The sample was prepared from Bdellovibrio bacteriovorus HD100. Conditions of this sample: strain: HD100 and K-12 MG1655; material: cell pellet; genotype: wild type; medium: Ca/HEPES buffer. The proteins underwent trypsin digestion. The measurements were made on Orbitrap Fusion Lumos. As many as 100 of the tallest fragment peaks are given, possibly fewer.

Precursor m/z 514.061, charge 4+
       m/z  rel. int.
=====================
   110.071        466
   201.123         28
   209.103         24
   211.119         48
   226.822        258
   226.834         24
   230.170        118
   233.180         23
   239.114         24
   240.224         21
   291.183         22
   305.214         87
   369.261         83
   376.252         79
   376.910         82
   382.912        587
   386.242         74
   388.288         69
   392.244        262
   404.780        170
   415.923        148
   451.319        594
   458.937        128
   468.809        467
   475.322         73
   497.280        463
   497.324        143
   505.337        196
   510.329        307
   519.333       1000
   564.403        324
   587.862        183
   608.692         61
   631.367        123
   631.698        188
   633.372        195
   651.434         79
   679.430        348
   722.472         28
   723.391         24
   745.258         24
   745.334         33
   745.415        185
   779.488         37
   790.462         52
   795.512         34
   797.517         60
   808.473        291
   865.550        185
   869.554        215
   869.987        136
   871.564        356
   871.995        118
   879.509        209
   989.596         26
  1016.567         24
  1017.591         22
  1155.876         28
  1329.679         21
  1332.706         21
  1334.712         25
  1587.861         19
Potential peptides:
#1 [TMTpro]-K[TMTpro]AQTHAEDLK[TMTpro] [99%]
Formula: C72[13C]21H156N18[15N]6O26
Calculated mass: 2052.2149 Da
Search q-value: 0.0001
Species: Bdellovibrio bacteriovorus
Fragment ions:
110.071 H immonium
209.103 internal HA
211.119 internal TH-CO
239.114 internal TH
305.214 intact tag
369.261 b1^2+
392.244 b5^3+
404.780 b2^2+
415.923 b6^3+
451.319 y1
458.937 b7^3+
468.809 b3^2+
497.280 b8^3+
510.329 b4-H2O^2+
519.333 b4^2+
564.403 y2
587.862 b5^2+
679.430 y3
745.415 b8^2+
790.462 y4-H2O
808.473 y4
879.509 y5
1016.567 y6